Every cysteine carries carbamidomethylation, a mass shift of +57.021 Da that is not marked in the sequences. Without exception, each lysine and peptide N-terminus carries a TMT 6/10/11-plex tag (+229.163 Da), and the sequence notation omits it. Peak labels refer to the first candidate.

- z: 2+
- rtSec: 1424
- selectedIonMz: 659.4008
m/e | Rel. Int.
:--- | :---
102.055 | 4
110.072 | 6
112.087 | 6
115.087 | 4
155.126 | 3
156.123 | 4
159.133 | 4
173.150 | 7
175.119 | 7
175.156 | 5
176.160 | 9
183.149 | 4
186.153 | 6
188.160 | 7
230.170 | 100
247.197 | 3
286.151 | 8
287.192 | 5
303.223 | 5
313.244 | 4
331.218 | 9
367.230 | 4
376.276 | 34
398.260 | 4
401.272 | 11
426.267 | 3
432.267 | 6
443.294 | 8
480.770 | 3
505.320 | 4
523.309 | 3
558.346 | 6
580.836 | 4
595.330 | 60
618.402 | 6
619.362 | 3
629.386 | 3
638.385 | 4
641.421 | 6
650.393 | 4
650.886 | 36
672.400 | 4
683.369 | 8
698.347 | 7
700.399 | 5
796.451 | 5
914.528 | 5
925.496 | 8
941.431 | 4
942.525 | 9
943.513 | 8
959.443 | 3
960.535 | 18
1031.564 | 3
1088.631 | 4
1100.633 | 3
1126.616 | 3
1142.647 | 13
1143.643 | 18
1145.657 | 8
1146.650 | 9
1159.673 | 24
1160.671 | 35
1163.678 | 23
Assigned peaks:
102.06: immonium E
112.09: immonium R-NH3
230.17: cleaved tag
287.19: b_1
376.28: y_1
426.27: b_2-NH3
443.29: b_2
505.32: y_2
618.40: y_3
650.39: p-H2O 2+
650.89: p-NH3 2+
672.40: a_4
683.37: b_4-NH3
700.40: b_4
796.45: b_5-NH3
914.53: a_6
925.50: b_6-NH3
942.53: b_6
Peptide call: GRQELEK [0.98]
Elemental formula: C51[13C]8H102N14[15N]2O17
Share of listed intensity explained: 39%
Taxon: Mus musculus
Neutral mass: 1316.787 Da

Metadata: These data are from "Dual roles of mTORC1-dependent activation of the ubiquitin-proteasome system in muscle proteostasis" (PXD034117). The sample originates from Mus musculus. Experimental condition: material: skeletal muscle. Digestion enzyme: trypsin. The instrument in this experiment was Q Exactive HF.